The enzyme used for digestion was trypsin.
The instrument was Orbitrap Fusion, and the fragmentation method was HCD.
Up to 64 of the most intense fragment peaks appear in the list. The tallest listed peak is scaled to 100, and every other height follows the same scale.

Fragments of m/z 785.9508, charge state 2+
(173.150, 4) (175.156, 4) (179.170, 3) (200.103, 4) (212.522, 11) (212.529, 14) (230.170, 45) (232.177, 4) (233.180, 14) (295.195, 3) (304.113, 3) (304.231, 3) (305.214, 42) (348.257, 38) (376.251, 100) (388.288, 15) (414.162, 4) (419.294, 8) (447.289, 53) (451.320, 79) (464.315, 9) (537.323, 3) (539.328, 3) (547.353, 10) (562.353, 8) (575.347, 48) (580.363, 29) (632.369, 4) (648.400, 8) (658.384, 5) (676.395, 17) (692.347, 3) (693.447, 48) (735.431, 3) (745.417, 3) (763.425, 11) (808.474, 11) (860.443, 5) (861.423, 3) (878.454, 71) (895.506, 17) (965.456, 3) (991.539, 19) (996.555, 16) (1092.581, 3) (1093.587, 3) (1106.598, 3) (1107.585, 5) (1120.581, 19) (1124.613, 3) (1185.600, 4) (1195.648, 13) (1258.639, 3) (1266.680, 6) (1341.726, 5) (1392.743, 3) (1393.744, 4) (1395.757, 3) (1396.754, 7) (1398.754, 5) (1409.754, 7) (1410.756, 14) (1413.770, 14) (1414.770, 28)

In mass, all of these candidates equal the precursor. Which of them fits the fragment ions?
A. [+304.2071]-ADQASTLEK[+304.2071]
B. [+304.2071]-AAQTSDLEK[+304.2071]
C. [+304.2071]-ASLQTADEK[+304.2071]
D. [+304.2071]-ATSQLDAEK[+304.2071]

Option B. Series b and y, matched ions: 8 for A, 16 for B, 6 for C and 6 for D.

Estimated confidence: 0.99
Peak annotations: y1 +K[+304.2071] 451.320 | y2 +E 580.363 | y3 +L 693.447 | y4 +D 808.474 | y5 +S 895.506 | y6 +T 996.555 | y7 +Q 1124.613 | y8 +A 1195.648 | b1 +[+304.2071]-A 376.251 | b2 +A 447.289 | b3 +Q 575.347 | b4 +T 676.395 | b5 +S 763.425 | b6 +D 878.454 | b7 +L 991.539 | b8 +E 1120.581 | y2-H2O 562.353 | y7-H2O 1106.598 | y7-NH3 1107.585 | b4-H2O 658.384 | b5-H2O 745.417 | b6-H2O 860.443 | b6-NH3 861.423 | a1 348.257 | a2 419.294 | a3 547.353 | a4 648.400 | a5 735.431 | a8 1092.581 | internal AQ 200.103 | internal TSD 304.113 | intact tag 305.214 | a8+i 1093.587